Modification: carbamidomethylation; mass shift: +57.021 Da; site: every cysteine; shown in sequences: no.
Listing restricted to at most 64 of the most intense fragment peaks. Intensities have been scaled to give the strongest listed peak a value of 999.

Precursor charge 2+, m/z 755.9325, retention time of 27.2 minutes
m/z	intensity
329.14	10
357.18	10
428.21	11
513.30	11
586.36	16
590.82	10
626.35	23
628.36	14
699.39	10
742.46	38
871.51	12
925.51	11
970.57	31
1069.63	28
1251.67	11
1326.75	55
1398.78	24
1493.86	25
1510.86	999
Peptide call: IAAGEVVERPASAIK, firm
Modified residues: none | Elemental formula: C66H115N19O21 | Theoretical neutral mass: 1509.8515 Da | Cleavages seen: 10 of 14 | Protein: DNA mismatch repair protein MutL (mutL, B8H173) | Location: 14-28 | Residues the ladder does not order: G4-E5, P10-S12, I14-K15
Identified fragments:
329.14	10	n/a
357.18	10	n/a
428.21	11	n/a
513.30	11	n/a
586.36	16	y6
590.82	10	b12 2+
626.35	23	b13 2+
628.36	14	y12 2+
699.39	10	y14 2+
742.46	38	y7
871.51	12	y8
925.51	11	b9
970.57	31	y9
1069.63	28	y10
1251.67	11	b13
1326.75	55	y13
1398.78	24	n/a
1493.86	25	n/a
1510.86	999	parent

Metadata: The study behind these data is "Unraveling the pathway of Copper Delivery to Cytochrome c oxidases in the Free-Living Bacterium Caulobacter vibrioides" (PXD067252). The sample was taken from Caulobacter vibrioides NA1000. The sample: strain: NA1000; material: whole cells. Cleavage enzyme: trypsin. Run on timsTOF Pro.